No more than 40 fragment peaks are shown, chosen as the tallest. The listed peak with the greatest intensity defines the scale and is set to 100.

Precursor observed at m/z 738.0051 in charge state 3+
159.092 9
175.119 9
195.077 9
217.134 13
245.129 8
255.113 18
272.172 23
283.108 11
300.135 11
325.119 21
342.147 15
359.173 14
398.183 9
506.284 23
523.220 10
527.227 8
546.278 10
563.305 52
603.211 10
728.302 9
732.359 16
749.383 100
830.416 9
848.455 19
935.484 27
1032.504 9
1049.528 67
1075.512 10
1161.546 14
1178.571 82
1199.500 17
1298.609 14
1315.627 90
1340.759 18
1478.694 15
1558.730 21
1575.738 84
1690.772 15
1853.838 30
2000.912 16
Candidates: {"NPFYDPYHENSVWGPHPR": "high"}
Mods: none
Elemental formula: C103H134N28O28
Share of listed intensity explained: 86%
Bonds covered: 15 of 17
Protein match: Isopropylmalate dehydrogenase-like domain-containing protein (g.25621, A0A1B6FY74)
Stretches of unproven order: N1-P2, P15-H16
Peak annotations:
159.092 9 imm. W
175.119 9 y1
195.077 9 b2-NH3
217.134 13 ?
245.129 8 y4-NH3^2+
255.113 18 ?
272.172 23 y2
283.108 11 ?
300.135 11 ?
325.119 21 ?
342.147 15 b3-NH3
359.173 14 b3
398.183 9 int. PYH
506.284 23 y4
523.220 10 int. PFYD
527.227 8 int. PYHE
546.278 10 y5-NH3
563.305 52 y5
603.211 10 ?
728.302 9 int. PYHENS
732.359 16 y6-NH3
749.383 100 y6
830.416 9 ?
848.455 19 y7
935.484 27 y8
1032.504 9 y9-NH3
1049.528 67 y9
1075.512 10 ?
1161.546 14 y10-NH3
1178.571 82 y10
1199.500 17 ?
1298.609 14 y11-NH3
1315.627 90 y11
1340.759 18 ?
1478.694 15 y12
1558.730 21 y13-NH3
1575.738 84 y13
1690.772 15 y14
1853.838 30 y15
2000.912 16 y16

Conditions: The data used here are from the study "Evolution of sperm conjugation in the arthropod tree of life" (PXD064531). The sample: organism: Cuerna striata; material: spermatostyles (pooled from several males); extract: SDS-PAGE gel slice, in-gel tryptic digest; fraction: gel slice 2. The protease here was trypsin. Acquisition instrument: Orbitrap Fusion Lumos.